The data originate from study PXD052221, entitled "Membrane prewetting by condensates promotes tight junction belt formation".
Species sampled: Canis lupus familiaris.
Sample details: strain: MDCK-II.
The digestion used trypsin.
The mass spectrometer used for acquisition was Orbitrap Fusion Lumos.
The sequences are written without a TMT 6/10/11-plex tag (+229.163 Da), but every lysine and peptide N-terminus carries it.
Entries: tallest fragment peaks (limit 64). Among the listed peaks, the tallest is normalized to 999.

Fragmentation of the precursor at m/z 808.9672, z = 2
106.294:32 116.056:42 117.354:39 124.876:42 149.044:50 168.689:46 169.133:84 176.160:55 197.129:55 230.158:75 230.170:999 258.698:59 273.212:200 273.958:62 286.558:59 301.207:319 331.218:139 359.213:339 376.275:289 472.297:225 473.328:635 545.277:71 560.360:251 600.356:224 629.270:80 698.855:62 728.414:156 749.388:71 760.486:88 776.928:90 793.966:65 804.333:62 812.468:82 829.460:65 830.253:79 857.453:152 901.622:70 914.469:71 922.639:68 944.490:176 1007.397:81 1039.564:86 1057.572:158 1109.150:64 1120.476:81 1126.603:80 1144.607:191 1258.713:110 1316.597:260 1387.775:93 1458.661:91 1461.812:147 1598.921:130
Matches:
- ELQQESLSPK [99%]
Mods: only the fixed ones | Share of listed intensity explained: 58% | Bond coverage: 9 of 9 | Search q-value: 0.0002 | Residues whose order the peaks leave open: none
Fragment ions:
intact tag: 230.17
a1+: 331.22
b1+: 359.21
y1+: 376.28
b2+: 472.30
y2+: 473.33
y3+: 560.36
b3+: 600.36
b4+: 728.41
a5+: 829.46
b5+: 857.45
b6+: 944.49
b7-H2O+: 1039.56
b7+: 1057.57
b8-H2O+: 1126.60
b8+: 1144.61
y9+: 1258.71